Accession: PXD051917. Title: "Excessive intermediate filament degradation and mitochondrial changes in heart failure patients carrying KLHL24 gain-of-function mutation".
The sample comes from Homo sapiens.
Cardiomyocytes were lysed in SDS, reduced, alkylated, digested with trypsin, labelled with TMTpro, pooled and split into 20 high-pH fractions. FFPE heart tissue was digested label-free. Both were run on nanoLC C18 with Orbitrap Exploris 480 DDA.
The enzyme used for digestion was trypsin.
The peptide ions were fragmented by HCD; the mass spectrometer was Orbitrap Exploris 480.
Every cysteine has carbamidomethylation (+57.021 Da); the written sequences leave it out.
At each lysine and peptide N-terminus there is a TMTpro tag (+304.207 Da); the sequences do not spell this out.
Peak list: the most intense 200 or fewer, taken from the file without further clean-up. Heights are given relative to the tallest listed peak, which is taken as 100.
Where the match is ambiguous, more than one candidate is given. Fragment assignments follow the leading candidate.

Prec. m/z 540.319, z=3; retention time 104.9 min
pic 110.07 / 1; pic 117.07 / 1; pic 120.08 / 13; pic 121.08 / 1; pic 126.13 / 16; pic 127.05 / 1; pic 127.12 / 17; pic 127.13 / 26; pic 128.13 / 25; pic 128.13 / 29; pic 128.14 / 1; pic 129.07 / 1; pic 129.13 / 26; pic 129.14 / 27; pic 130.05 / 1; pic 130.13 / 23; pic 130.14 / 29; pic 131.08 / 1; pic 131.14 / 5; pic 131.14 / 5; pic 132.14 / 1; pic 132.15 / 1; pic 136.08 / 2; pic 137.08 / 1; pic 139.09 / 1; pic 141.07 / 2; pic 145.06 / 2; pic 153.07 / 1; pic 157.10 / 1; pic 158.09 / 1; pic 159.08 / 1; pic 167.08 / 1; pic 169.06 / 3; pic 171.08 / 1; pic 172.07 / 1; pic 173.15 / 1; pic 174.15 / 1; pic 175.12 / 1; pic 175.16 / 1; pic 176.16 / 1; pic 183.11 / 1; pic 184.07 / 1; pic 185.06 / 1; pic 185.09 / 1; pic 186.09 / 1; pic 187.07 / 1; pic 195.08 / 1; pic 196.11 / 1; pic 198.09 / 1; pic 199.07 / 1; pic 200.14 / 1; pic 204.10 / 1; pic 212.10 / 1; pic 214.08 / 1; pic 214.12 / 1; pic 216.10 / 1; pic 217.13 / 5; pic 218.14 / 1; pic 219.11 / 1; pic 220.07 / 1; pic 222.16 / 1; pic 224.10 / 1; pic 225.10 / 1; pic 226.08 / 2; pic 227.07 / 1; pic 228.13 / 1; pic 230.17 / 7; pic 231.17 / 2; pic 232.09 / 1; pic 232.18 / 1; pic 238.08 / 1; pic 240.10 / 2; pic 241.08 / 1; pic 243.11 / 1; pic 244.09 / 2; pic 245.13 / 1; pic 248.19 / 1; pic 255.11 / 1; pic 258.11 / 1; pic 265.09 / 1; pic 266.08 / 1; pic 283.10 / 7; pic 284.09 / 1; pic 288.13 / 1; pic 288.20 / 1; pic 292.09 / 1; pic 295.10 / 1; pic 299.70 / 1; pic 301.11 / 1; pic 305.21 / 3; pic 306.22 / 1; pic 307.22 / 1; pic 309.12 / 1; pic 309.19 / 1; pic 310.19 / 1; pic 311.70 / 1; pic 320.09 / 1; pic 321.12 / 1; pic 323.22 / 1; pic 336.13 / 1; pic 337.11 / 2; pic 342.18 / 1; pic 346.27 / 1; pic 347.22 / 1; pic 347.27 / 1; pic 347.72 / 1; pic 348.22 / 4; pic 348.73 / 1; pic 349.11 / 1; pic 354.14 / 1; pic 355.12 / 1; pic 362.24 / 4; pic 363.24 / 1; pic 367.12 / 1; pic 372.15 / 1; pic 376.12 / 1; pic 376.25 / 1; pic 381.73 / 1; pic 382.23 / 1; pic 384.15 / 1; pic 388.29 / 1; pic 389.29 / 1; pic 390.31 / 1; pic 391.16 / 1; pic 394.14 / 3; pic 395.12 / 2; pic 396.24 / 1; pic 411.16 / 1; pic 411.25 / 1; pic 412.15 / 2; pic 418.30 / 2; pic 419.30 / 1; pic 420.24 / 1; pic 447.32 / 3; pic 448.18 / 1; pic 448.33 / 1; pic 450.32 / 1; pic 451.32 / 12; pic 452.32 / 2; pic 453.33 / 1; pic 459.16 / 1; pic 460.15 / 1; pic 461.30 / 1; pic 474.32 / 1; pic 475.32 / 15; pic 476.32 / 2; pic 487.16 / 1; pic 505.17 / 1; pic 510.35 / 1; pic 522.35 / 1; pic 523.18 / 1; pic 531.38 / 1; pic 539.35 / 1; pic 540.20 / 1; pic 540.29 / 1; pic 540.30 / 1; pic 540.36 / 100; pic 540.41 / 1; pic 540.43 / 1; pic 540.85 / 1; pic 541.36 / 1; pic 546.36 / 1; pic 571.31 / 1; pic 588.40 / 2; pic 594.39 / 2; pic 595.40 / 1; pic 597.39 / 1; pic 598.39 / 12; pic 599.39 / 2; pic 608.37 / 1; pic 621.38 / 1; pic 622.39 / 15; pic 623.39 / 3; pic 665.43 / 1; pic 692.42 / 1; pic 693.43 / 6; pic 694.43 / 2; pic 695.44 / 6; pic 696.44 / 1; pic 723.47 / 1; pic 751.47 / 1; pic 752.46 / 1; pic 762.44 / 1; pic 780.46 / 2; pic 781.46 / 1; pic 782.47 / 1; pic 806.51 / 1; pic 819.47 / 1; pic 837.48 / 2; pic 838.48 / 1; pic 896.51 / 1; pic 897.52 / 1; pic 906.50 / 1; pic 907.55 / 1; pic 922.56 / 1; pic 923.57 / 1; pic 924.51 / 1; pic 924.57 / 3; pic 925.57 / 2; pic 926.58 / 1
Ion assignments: y1 451.32, y2 598.39, y2++ 299.70, y3 695.44, y3++ 348.22, b1 362.24, b2 475.32, b3 622.39, b4 693.43, b5 780.46, b6 837.48, b7 924.51, y5-H2O++ 411.25, b5-H2O 762.44, b6-H2O 819.47, b7-H2O 906.50, a2 447.32, a3 594.39, a4 665.43, a5 752.46, a7 896.51, internal SG-CO 117.07, internal SG-H2O 127.05, internal AS-CO 131.08, internal AS-H2O 141.07, internal SG 145.06, internal SP-CO 157.10, internal AS 159.08, internal SP-H2O 167.08, internal SP 185.09, internal ASG-H2O 198.09, internal SGS-H2O 214.08, internal ASG 216.10, internal PF-CO 217.13, internal FA 219.11, internal SGS 232.09, internal PF 245.13, imm(F) 120.08, cleaved tag 305.21, reporter 126.13, reporter 127.12, reporter 127.13, reporter 128.13, reporter 128.13, reporter 128.14, reporter 129.13, reporter 129.14, reporter 130.13, reporter 130.14, reporter 131.14, reporter 131.14, reporter 132.14, reporter 132.15, imm(F) M+1 121.08, internal PF-CO M+1 218.14, cleaved tag M+1 306.22, y3++ M+1 348.73, b1 M+1 363.24, a2 M+1 448.33, y1 M+1 452.32, b2 M+1 476.32, a3 M+1 595.40, y2 M+1 599.39, b3 M+1 623.39, b4 M+1 694.43, y3 M+1 696.44, b5 M+1 781.46, b6 M+1 838.48, a7 M+1 897.52
First choice: GIFASGSPFK (99%)
Monoisotopic mass: 1617.9376 Da; Share of listed intensity explained: 64%; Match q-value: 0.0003; Protein's organism: Homo sapiens; Neutral mass: 1617.935 Da